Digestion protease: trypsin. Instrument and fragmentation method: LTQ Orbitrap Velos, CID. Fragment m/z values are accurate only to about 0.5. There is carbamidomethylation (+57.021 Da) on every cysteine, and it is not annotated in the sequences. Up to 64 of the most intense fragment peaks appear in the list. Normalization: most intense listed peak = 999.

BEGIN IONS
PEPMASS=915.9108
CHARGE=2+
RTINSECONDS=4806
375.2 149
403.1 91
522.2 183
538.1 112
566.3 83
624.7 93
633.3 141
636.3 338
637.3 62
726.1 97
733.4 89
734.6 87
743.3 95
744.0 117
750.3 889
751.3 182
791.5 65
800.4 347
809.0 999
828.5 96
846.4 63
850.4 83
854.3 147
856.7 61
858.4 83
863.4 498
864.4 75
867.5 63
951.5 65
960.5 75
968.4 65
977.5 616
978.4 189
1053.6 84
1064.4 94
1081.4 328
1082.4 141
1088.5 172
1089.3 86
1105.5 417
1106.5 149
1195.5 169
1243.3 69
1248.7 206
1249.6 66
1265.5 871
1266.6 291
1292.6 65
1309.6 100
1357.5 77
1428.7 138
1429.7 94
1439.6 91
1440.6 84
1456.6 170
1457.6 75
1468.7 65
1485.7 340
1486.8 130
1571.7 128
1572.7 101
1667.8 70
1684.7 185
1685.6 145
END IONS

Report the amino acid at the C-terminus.
Lysine [K].

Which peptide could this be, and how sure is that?
DVMGYCQNLNNFDIK
Confidence: firm

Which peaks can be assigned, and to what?
mz,ion
375.2,y3
403.1,b4
522.2,y4
538.1,a5
566.3,b5
633.3,y10 2+
636.3,y5
637.3,y5 iso1
726.1,b6
733.4,y6-NH3
743.3,y12 2+
750.3,y6
751.3,y6 iso1
809.0,y13 2+
846.4,y7-NH3
854.3,b7
858.4,y14 2+
863.4,y7
864.4,y7 iso1
951.5,b8-NH3
960.5,y8-NH3
968.4,b8
977.5,y8
978.4,y8 iso1
1064.4,b9-NH3
1081.4,b9
1082.4,b9 iso1
1088.5,y9-NH3
1089.3,y9-NH3 iso1
1105.5,y9
1106.5,y9 iso1
1195.5,b10
1265.5,y10
1266.6,y10 iso1
1292.6,b11-NH3
1309.6,b11
1428.7,y11
1429.7,y11 iso1
1439.6,b12-NH3
1440.6,b12-NH3 iso1
1456.6,b12
1457.6,b12 iso1
1468.7,y12-NH3
1485.7,y12
1486.8,y12 iso1
1571.7,b13
1572.7,b13 iso1
1667.8,b14-NH3
1684.7,b14
1685.6,b14 iso1